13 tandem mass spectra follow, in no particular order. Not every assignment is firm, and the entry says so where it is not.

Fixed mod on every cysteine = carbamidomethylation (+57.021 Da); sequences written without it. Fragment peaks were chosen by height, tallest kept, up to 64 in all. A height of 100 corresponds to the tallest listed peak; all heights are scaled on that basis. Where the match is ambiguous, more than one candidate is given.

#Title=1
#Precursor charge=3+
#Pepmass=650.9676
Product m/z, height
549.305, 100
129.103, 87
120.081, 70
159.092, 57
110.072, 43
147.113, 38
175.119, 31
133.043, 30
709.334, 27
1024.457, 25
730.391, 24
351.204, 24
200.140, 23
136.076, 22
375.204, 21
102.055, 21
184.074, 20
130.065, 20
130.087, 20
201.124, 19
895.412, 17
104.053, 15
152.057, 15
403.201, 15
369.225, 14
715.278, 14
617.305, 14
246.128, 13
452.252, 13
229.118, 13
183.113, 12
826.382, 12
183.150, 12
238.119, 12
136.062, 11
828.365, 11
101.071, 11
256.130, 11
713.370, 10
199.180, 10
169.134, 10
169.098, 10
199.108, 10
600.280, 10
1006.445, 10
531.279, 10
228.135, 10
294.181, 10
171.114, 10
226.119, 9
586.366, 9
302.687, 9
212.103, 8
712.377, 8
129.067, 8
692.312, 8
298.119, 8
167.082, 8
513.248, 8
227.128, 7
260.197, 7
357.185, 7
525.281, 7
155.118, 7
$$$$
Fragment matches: 102.06 is immonium E | 120.08 is immonium F | 129.10 is y1-H2O | 130.09 is y1-NH3 | 133.04 is immonium C(cam) | 147.11 is y1 | 159.09 is immonium W | 171.11 is int. PT-CO | 183.11 is b2-NH3 | 184.07 is b3^2 | 199.11 is int. PT | 200.14 is b2 | 201.12 is int. VE-CO | 228.14 is int. NL | 229.12 is int. VE | 238.12 is int. PTG-H2O | 256.13 is int. PTG | 294.18 is y2 | 351.20 is y3 | 375.20 is int. FNL | 403.20 is int. PTGF | 452.25 is y4 | 549.31 is y5 | 617.31 is b6-H3PO4 | 692.31 is y6-NH3 | 709.33 is y6 | 715.28 is b6 | 730.39 is b7-H3PO4 | 828.37 is b7 | 895.41 is y7 | 1006.45 is y8-H2O | 1024.46 is y8
ID: AKS(+79.97)SFNLVEWCPTGFK
Reliability: 50%
Alternatives: AKSS(+79.97)FNLVEWCPTGFK, probability 45%

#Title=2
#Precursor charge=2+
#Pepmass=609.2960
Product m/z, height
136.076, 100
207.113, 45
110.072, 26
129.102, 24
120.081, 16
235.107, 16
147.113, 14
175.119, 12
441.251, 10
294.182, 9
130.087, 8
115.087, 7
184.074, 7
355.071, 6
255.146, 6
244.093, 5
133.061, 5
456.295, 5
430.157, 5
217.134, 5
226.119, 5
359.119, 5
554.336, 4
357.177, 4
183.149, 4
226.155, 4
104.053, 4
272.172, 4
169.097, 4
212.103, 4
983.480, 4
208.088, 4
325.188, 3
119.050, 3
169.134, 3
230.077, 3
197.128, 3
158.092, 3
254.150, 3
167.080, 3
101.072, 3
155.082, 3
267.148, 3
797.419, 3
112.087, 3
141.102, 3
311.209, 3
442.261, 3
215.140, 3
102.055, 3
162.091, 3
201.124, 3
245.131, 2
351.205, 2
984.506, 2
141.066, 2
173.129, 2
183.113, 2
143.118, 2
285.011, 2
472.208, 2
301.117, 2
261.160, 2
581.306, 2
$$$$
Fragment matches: 102.06 is immonium E | 120.08 is immonium F | 129.10 is y1-H2O | 130.09 is y1-NH3 | 136.08 is immonium Y | 147.11 is y1 | 207.11 is a2 | 230.08 is int. DN | 235.11 is b2 | 244.09 is int. NE | 261.16 is int. LF | 294.18 is y2 | 301.12 is int. ADN | 357.18 is int. NEL | 359.12 is int. DNE | 430.16 is int. ADNE | 441.25 is y3 | 472.21 is int. DNEL | 554.34 is y4 | 797.42 is y6 | 983.48 is y8
ID: YAADNELFFK
Reliability: 99%
Alternatives: none in contention

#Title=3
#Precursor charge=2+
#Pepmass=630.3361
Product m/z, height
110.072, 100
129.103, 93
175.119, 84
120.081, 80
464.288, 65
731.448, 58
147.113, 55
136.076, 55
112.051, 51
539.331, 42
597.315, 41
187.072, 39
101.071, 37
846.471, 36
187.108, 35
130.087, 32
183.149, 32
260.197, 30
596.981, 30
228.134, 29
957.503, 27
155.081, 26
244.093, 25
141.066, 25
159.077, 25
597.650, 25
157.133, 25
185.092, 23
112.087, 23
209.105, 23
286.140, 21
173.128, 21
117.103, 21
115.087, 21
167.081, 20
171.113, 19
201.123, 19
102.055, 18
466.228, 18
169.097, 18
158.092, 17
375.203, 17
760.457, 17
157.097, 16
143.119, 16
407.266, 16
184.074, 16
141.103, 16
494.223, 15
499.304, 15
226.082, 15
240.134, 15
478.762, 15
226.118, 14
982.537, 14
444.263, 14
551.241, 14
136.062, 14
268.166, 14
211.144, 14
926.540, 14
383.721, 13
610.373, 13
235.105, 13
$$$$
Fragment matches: 101.07 is immonium Q | 120.08 is immonium F | 129.10 is y1-H2O | 130.09 is y1-NH3 | 147.11 is y1 | 159.08 is a2 | 187.07 is b2 | 260.20 is y2 | 268.17 is int. GPI | 286.14 is b3 | 407.27 is y3 | 464.29 is y4 | 478.76 is y9-H2O^2 | 731.45 is y7 | 846.47 is y8 | 957.50 is y9-NH3
ID: ADVQDGPIGFIK
Reliability: 99%
Alternatives: none in contention

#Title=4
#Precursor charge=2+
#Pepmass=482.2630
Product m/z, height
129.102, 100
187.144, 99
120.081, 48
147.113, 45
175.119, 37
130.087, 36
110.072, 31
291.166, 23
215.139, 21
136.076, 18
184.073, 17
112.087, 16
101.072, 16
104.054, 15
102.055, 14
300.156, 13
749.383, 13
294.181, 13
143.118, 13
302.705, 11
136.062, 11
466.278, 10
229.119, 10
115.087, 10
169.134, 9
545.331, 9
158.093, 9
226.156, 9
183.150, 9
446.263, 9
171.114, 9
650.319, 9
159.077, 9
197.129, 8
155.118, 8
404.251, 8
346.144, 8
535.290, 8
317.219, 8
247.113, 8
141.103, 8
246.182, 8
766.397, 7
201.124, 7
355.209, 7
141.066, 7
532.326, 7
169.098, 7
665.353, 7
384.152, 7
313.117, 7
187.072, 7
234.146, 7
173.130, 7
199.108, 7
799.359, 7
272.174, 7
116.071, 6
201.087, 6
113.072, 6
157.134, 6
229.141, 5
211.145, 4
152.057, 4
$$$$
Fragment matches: 104.05 is immonium M | 129.10 is y1-H2O | 130.09 is y1-NH3 | 147.11 is y1 | 187.14 is a2 | 197.13 is b2-H2O | 215.14 is b2 | 234.15 is y2 | 291.17 is y3 | 346.14 is int. VDM | 404.25 is y4 | 535.29 is y5 | 650.32 is y6 | 749.38 is y7
ID: TLVDMIGSK
Reliability: 99%
Alternatives: none in contention

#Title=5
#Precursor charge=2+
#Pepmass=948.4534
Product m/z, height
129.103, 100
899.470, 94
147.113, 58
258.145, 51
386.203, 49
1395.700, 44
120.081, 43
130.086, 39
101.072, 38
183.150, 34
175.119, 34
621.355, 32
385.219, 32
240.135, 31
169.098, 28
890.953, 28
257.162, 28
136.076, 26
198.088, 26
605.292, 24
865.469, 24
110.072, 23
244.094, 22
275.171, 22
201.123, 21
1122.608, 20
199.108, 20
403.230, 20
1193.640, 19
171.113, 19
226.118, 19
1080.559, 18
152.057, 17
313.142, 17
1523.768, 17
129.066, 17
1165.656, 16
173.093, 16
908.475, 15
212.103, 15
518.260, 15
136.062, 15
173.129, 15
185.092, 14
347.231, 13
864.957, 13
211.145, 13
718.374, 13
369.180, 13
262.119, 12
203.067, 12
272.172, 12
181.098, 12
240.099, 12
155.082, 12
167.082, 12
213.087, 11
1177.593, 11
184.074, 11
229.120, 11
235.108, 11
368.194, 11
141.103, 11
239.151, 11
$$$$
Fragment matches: 101.07 is immonium Q | 120.08 is immonium F | 129.07 is int. AG | 129.10 is y1-H2O | 130.09 is y1-NH3 | 147.11 is y1 | 155.08 is int. GP | 173.13 is int. LS-CO | 183.15 is int. PL-CO | 198.09 is b3-H3PO4 | 201.12 is int. LS | 203.07 is int. SD | 211.15 is int. PL | 212.10 is int. GGP | 235.11 is int. FS | 244.09 is int. DQ | 257.16 is y2-H2O | 258.15 is y2-NH3 | 275.17 is y2 | 385.22 is y3-H2O | 386.20 is y3-NH3 | 403.23 is y3 | 518.26 is y4 | 605.29 is y5 | 621.36 is b7-H3PO4 | 718.37 is y6 | 864.96 is y16^2 | 865.47 is b9-H3PO4 | 899.47 is p-H3PO4^2 | 1080.56 is b11-H3PO4 | 1177.59 is y10 | 1193.64 is b12-H3PO4 | 1395.70 is b14-H3PO4 | 1523.77 is b15-H3PO4
ID: S(+79.97)AGGPLRPFSQLSDQQK
Reliability: 99%
Alternatives: none in contention

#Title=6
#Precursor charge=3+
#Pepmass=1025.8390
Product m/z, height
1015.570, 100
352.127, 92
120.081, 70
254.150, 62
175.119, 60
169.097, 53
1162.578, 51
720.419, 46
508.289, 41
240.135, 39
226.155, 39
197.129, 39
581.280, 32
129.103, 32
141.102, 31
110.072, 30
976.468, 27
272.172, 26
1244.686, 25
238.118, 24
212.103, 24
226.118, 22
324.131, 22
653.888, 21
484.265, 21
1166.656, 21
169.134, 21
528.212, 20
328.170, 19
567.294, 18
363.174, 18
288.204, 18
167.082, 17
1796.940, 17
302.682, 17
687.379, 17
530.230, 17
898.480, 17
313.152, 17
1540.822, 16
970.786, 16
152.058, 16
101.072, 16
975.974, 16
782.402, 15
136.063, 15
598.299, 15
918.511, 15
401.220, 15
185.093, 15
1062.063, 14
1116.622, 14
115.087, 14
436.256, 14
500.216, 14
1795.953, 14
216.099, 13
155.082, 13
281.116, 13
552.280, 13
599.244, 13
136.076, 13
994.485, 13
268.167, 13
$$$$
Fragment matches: 110.07 is immonium H | 120.08 is immonium F | 141.10 is int. PA-CO | 155.08 is int. GP | 167.08 is int. PS-H2O | 169.10 is int. PA | 169.13 is int. PV-CO | 175.12 is y1 | 185.09 is int. PS | 197.13 is int. PV | 212.10 is int. NP | 216.10 is int. TN | 226.12 is int. AGP | 240.14 is int. PAA | 254.15 is b3-H3PO4 | 268.17 is int. APV | 288.20 is y2 | 313.15 is int. TNP | 324.13 is a3 | 328.17 is int. PVM | 352.13 is b3 | 401.22 is b4-H3PO4 | 436.26 is int. PAAPV | 508.29 is y9^2 | 567.29 is int. PAAPVM | 720.42 is y6 | 898.48 is y19^2 | 918.51 is y8 | 1015.57 is y9 | 1062.06 is y22^2 | 1116.62 is y10 | 1244.69 is y12 | 1540.82 is y16 | 1795.95 is y19
ID: S(+79.97)AIFTNPAAPVMPSAGPAAGATPPTPPTHIR
Reliability: 90%
Alternatives: none in contention

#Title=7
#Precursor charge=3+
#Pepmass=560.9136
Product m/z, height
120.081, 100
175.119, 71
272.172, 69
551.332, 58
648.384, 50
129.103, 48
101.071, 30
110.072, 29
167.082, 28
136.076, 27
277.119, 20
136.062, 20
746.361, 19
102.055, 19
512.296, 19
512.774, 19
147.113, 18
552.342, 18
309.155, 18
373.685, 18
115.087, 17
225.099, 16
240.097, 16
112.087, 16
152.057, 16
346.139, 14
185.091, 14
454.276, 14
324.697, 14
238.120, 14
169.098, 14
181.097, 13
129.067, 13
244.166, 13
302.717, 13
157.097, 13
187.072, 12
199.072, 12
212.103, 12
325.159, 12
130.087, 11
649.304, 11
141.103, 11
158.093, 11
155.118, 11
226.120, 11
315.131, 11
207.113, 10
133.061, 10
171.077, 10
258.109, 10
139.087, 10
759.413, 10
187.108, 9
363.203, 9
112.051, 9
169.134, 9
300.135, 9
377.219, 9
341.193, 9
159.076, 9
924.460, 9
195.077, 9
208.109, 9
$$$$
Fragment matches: 101.07 is immonium Q | 102.06 is a1 | 112.09 is immonium R-NH3 | 120.08 is immonium F | 158.09 is y1-NH3 | 159.08 is int. AD-CO | 175.12 is y1 | 187.07 is int. AD | 199.07 is b2-H2O | 226.12 is int. QP | 240.10 is int. EQ-H2O | 258.11 is int. EQ | 272.17 is y2 | 277.12 is int. FE | 315.13 is int. QAD | 324.70 is y6-H3PO4^2 | 325.16 is y5^2 | 341.19 is y3-H3PO4 | 346.14 is b3-H2O | 373.69 is y6^2 | 454.28 is y4-H3PO4 | 551.33 is y5-H3PO4 | 648.38 is y6-H3PO4 | 649.30 is y5 | 746.36 is y6
ID: ESFEQADQPPLS(+79.97)PR
Reliability: 90%
Alternatives: none in contention

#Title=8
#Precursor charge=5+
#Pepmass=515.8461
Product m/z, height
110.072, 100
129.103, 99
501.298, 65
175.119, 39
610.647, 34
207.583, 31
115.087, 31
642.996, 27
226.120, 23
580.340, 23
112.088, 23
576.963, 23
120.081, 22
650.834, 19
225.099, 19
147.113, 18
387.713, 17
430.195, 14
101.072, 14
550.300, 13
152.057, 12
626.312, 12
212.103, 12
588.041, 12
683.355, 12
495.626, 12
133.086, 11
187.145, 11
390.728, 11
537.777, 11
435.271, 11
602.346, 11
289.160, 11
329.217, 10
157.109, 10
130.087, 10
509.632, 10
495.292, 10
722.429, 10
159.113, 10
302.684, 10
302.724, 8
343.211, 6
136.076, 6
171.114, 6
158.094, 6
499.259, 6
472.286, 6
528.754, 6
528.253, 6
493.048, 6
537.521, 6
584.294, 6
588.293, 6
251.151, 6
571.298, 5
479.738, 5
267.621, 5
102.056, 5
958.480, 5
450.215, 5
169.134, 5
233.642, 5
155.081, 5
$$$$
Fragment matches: 101.07 is immonium Q | 102.06 is immonium E | 110.07 is immonium H | 112.09 is immonium R-NH3 | 157.11 is y1-H2O | 158.09 is y1-NH3 | 175.12 is y1 | 226.12 is b2-H2O | 387.71 is y6^2 | 479.74 is y8-H2O^2 | 576.96 is y16^3 | 610.65 is y17^3 | 643.00 is y18^3 | 650.83 is y12^2
ID: KDSHT(+79.97)PTSANRPGLGSDRVEQSR
Reliability: 55%
Alternatives: KDS(+79.97)HTPTSANRPGLGSDRVEQSR, probability 25%; KDSHTPTS(+79.97)ANRPGLGSDRVEQSR, probability 5%; another sequence or form, probability 15%

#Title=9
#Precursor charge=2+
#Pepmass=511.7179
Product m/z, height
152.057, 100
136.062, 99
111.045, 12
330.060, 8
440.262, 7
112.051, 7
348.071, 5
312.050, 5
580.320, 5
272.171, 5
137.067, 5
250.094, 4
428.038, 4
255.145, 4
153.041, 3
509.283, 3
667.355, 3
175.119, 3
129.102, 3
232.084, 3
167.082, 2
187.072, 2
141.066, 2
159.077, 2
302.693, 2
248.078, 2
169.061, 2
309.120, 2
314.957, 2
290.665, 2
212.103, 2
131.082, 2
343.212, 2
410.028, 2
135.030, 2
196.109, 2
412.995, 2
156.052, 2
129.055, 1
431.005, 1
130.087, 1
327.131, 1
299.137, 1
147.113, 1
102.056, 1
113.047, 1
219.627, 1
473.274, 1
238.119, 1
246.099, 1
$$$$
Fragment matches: 102.06 is a1 | 159.08 is a2 | 169.06 is b2-H2O | 175.12 is y1 | 187.07 is b2 | 255.15 is y2-NH3 | 272.17 is y2 | 290.67 is y6-H3PO4^2 | 327.13 is b4-H2O | 343.21 is y3 | 440.26 is y4 | 509.28 is y5-H3PO4 | 580.32 is y6-H3PO4 | 667.36 is y7-H3PO4
ID: EGASAS(+79.97)PAPR
Reliability: 85%
Alternatives: EGAS(+79.97)ASPAPR, probability 5%

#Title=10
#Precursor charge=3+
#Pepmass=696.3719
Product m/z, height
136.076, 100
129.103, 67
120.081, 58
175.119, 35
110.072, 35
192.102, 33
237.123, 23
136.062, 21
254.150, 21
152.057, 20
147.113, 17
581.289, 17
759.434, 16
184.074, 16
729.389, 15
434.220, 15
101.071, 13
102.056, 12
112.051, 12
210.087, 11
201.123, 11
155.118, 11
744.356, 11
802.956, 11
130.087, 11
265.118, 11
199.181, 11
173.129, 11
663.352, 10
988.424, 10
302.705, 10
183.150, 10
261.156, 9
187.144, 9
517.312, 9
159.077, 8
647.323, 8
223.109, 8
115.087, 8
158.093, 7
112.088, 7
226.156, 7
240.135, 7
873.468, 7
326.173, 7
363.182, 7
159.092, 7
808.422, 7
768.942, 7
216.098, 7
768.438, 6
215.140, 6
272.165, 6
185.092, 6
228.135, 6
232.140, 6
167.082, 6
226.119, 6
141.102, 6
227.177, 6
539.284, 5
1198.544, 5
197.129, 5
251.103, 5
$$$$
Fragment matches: 101.07 is immonium Q | 112.09 is immonium R-NH3 | 158.09 is y1-NH3 | 159.08 is b2 | 175.12 is y1 | 254.15 is b3-H2O | 272.17 is b3 | 647.32 is y11^2 | 759.43 is y14-H3PO4^2 | 802.96 is y15-H3PO4^2 | 808.42 is y14^2 | 873.47 is y8
ID: ASLLSPPKPRS(+79.97)PTTALSQR
Reliability: 70%
Alternatives: ASLLSPPKPRSPTT(+79.97)ALSQR, probability 10%; ASLLSPPKPRSPT(+79.97)TALSQR, probability 5%; another sequence or form, probability 15%

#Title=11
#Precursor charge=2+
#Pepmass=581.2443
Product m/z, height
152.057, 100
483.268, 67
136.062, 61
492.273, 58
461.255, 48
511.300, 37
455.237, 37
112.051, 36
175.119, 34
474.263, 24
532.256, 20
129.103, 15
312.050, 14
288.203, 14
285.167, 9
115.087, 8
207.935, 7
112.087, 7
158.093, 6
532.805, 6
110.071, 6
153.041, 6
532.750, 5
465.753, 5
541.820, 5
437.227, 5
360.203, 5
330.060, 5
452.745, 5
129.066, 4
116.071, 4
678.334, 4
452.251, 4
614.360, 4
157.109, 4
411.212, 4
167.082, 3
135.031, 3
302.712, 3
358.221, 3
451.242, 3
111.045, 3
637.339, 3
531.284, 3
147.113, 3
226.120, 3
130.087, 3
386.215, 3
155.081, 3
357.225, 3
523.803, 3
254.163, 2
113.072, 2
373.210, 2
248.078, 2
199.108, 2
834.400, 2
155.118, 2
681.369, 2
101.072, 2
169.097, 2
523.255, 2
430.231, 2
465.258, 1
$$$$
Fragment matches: 101.07 is a2 | 112.09 is immonium R-NH3 | 129.07 is b2 | 157.11 is y1-H2O | 158.09 is y1-NH3 | 175.12 is y1 | 285.17 is b3 | 288.20 is y2 | 357.23 is y3-H3PO4 | 358.22 is a4 | 386.22 is b4 | 455.24 is b5-H3PO4 | 511.30 is y5-H3PO4 | 532.26 is p-H3PO4^2
ID: AGRTS(+79.97)PGS(+79.97)IR
Reliability: 98%
Alternatives: none in contention

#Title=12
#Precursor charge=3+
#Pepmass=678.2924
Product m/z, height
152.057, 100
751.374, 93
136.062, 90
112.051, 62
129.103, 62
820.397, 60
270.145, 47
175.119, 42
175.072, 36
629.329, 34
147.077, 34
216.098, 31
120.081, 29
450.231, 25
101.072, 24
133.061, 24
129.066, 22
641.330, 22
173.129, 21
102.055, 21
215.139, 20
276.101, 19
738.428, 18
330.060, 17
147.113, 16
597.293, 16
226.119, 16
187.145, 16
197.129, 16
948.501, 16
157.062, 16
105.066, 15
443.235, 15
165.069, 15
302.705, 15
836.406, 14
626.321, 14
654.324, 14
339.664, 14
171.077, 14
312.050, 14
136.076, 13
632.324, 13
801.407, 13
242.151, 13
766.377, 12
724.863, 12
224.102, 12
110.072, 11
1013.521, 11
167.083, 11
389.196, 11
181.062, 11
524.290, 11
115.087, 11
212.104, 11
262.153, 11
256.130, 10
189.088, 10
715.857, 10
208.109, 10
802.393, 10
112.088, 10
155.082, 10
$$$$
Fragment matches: 112.09 is immonium R-NH3 | 120.08 is immonium F | 147.08 is a2 | 157.06 is b2-H2O | 175.07 is b2 | 175.12 is y1 | 262.15 is y2 | 270.15 is b3-H2O | 389.20 is b4 | 450.23 is y4 | 597.29 is y5 | 654.32 is y6 | 751.37 is y7 | 820.40 is y8-H3PO4 | 948.50 is y9-H3PO4
ID: SSLTS(+79.97)GSSSIKS(+79.97)PGFSTSR
Reliability: 40%
Alternatives: SSLTSGSS(+79.97)SIKS(+79.97)PGFSTSR, probability 15%; SSLTSGS(+79.97)SSIKS(+79.97)PGFSTSR, probability 15%; SSLTSGSSS(+79.97)IKS(+79.97)PGFSTSR, probability 15%

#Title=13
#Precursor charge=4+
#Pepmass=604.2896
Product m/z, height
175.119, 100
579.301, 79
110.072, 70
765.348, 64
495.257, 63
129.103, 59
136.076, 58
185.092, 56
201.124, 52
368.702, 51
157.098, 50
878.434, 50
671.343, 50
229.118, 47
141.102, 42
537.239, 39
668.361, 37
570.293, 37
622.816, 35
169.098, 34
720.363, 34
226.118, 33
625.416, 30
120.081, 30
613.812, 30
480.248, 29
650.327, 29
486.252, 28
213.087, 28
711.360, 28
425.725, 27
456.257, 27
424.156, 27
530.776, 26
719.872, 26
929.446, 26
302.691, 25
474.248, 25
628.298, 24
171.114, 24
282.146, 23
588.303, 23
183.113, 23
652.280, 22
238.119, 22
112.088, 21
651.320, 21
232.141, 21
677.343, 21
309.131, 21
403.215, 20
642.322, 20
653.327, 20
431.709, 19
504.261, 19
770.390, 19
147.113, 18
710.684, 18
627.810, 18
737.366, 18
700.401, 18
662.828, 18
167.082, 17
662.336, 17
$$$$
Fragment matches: 110.07 is immonium H | 112.09 is immonium R-NH3 | 175.12 is y1 | 201.12 is a2 | 229.12 is b2 | 282.15 is int. PPS | 309.13 is int. GHN | 368.70 is y6^2 | 403.22 is y7-H3PO4^2 | 424.16 is int. DGHN | 495.26 is y9-H3PO4^2 | 530.78 is y10-H3PO4^2 | 579.30 is y11-H3PO4^2 | 622.82 is y12-H3PO4^2 | 628.30 is y11^2 | 651.32 is b6 | 671.34 is y13-H3PO4^2 | 719.87 is y14-H3PO4^2 | 765.35 is b7 | 878.43 is b8
ID: LDLDGHNLPPSPAPSS(+79.97)PHNGRR
Reliability: 90%
Alternatives: LDLDGHNLPPSPAPS(+79.97)SPHNGRR, probability 5%

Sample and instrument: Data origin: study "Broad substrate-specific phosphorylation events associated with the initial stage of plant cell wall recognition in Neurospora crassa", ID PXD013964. Species sampled: Neurospora crassa. The proteins had been digested by trypsin. The instrument was Q Exactive.